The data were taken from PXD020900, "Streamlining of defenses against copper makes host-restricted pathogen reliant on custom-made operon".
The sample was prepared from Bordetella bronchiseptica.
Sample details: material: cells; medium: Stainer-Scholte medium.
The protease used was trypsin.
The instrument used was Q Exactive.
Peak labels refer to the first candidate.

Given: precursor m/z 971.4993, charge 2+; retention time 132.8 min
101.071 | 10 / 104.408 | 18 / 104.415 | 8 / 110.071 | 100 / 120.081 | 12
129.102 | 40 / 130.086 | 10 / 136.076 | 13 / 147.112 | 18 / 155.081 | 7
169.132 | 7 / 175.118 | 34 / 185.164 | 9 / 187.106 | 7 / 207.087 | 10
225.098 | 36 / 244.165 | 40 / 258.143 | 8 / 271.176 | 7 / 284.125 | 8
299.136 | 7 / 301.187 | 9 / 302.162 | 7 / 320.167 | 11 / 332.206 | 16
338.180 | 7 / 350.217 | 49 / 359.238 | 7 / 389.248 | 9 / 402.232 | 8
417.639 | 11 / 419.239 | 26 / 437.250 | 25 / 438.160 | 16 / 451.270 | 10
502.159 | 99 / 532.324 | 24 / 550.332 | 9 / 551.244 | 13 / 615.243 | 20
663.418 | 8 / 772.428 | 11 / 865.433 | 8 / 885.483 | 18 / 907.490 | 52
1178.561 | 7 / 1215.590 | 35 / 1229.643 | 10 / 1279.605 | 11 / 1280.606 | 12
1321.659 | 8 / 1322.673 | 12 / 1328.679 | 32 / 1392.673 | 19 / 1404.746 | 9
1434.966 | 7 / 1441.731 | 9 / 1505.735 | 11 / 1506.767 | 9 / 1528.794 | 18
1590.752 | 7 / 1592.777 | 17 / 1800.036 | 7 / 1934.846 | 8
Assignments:
110.071: Imm-H
350.217: b3
1215.590: y11-CH4SO
175.118: y1
1328.679: y12-CH4SO
419.239: b4-H2O
437.250: b4
532.324: b5-H2O
1392.673: y12
1528.794: y14-CH4SO
1592.777: y14
332.206: b3-H2O
1280.606: y11 13C
1505.735: y13
1279.605: y11
550.332: b5
389.248: y3
185.164: a2
865.433: y15++
663.418: b6
1178.561: y10
338.180: int. HSI
271.176: y2-NH3
Peptide call: LVHSIITNDM(+15.99)LNGETIR
Probability: 90%
Mods: oxidation on M10
Elemental formula: C82H140N24O28S
Theoretical neutral mass: 1940.9990 Da
Error: -7.7 ppm
Explained intensity: 44%
Cleavages seen: 8 of 16
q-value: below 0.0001
From protein: KR domain protein (L490_1800, A0ABR4RD11)
Protein positions: 226-242
Neutral mass: 1940.984 Da
Order taken from the database: L1-V2, N8-E14, T15-I16